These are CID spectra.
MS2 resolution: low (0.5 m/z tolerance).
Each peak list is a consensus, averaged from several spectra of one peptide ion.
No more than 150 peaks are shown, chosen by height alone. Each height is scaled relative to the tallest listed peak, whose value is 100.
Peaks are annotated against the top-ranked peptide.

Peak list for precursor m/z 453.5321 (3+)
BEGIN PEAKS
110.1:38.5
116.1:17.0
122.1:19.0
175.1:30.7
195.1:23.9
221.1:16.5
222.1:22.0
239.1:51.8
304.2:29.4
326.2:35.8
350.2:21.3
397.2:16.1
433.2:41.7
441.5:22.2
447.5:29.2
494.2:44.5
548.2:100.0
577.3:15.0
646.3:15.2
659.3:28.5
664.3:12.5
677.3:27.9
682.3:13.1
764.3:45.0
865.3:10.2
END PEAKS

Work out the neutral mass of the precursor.
1357.574 Da = 3 × (m/z − 1.00728).

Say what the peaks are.
175.1,y1+ +R
304.2,y2+ +E
433.2,y3+ +E
548.2,y4+ +D
677.3,y5+ +E
764.3,y6+ +S
865.3,y7+ +T
239.1,b2+ +TH
326.2,b3+ +S
494.2,b5+ +PA
682.3,b7+ +TS
659.3,y5-H2O+
221.1,b2-H2O+
222.1,b2-NH3+
577.3,b6-H2O+
664.3,b7-H2O+
397.2,b8-H2O++
447.5,prec-H2O+++
110.1,imm. H

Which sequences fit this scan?
THSPATSEDEER (confidence 0.99)

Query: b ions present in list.
b2, b3, b5 and b7.

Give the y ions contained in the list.
y1, y2, y3, y4, y5, y6 and y7.